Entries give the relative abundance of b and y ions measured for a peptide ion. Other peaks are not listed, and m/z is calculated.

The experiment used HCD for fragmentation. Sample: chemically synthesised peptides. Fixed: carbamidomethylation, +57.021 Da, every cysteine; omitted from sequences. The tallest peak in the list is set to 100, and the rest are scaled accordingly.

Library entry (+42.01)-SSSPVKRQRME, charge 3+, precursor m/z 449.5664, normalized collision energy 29
(522.29 100) y8++
(609.32 100) y10++
(565.81 41) y9++
(600.32 6) b10++
(473.77 5) y7++
(424.23 3) y6++
(148.06 1) y1
(360.18 1) y5++

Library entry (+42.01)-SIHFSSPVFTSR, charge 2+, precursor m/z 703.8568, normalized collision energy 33
(1027.52 100) y9
(880.45 95) y8
(380.19 81) b3
(582.79 50) y10++
(706.39 28) y6
(793.42 22) y7
(527.26 17) b4
(175.12 15) y1
(1164.58 12) y10
(614.29 7) b5
(510.27 6) y4
(363.20 5) y3
(639.34 4) y11++
(262.15 3) y2
(701.33 3) b6
(609.34 2) y5
(897.45 2) b8
(1145.56 1) b10

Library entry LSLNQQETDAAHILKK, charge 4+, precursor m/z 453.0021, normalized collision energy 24
(498.80 100) y9++
(563.32 74) y10++
(448.27 36) y8++
(201.12 23) b2
(390.76 18) y7++
(428.25 18) b4
(556.31 16) b5
(627.35 12) y11++
(147.11 8) y1
(638.43 6) y5
(684.37 6) b6
(748.40 6) y13++
(275.21 5) y2
(501.38 5) y4
(780.51 5) y7
(388.29 4) y3
(536.96 4) y14+++
(709.47 4) y6
(314.21 3) b3
(319.72 3) y5++
(332.87 3) y9+++
(355.24 3) y6++
(418.57 3) y11+++
(554.97 3) b15+++
(565.97 3) y15+++
(895.54 3) y8
(461.25 2) y12+++
(691.38 2) y12++

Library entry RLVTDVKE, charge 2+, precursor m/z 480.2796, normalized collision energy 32
(585.34 100) b5
(684.40 27) b6
(276.16 13) y2
(375.22 7) y3
(148.06 4) y1
(812.50 3) b7
(369.26 2) b3
(470.31 2) b4

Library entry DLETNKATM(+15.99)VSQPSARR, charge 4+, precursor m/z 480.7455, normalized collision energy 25
(564.62 100) y15+++
(521.61 48) y14+++
(229.12 21) b2
(610.31 11) y11++
(487.92 8) y13+++
(450.75 6) y8++
(574.80 6) y10++
(524.27 5) y9++
(401.22 4) y7++
(358.16 3) b3
(674.36 3) y12++
(449.91 2) y12+++
(731.38 2) y13++
(293.67 1) y5++
(383.53 1) y10+++
(586.34 1) y5

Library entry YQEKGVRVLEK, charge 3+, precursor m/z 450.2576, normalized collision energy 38
(800.50 100) y7
(147.11 82) y1
(292.13 37) b2
(464.80 30) y8++
(928.59 27) y8
(276.16 24) y2
(400.75 19) y7++
(529.32 19) y9++
(431.23 18) b7++
(644.41 14) y5
(389.24 11) y3
(743.48 10) y6
(480.77 6) b8++
(488.31 6) y4
(537.31 6) b9++
(593.35 6) y10++
(421.17 5) b3
(1057.64 5) y9
(601.83 3) b10++
(372.24 2) y6++

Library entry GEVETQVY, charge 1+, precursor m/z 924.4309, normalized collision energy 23
(743.36 100) b7
(644.29 48) b6
(516.23 14) b5
(409.21 11) y3
(415.18 11) b4
(510.26 11) y4
(286.14 6) b3
(639.30 3) y5
(738.37 3) y6
(182.08 2) y1
(187.07 1) b2
(281.15 1) y2

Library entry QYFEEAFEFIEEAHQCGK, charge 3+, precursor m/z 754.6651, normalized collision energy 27
(783.36 100) y13++
(847.88 92) y14++
(985.93 83) y16++
(912.40 67) y15++
(747.84 64) y12++
(958.40 60) y8
(674.30 30) y11++
(609.78 29) y10++
(1071.49 29) y9
(629.28 28) y5
(829.36 27) y7
(292.13 25) b2
(700.32 21) y6
(1218.56 21) y10
(364.16 19) y3
(492.22 18) y4
(1347.60 12) y11
(536.25 10) y9++
(479.71 9) y8++
(147.11 8) y1
(204.13 8) y2
(439.20 8) b3
(1067.46 8) y17++
(1044.43 5) b8
(1494.67 5) y12
(315.14 4) y5++
(350.66 4) y6++

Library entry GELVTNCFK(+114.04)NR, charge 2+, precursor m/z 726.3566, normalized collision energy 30
(1053.49 100) y7
(300.16 52) b3
(952.44 37) y6
(1152.56 23) y8
(838.40 21) y5
(187.07 20) b2
(678.37 13) y4
(531.30 9) y3
(289.16 8) y2
(399.22 6) b4
(527.25 6) y7++
(576.78 6) y8++
(175.12 5) y1
(633.32 4) y9++
(1265.64 4) y9
(500.27 3) b5
(476.72 2) y6++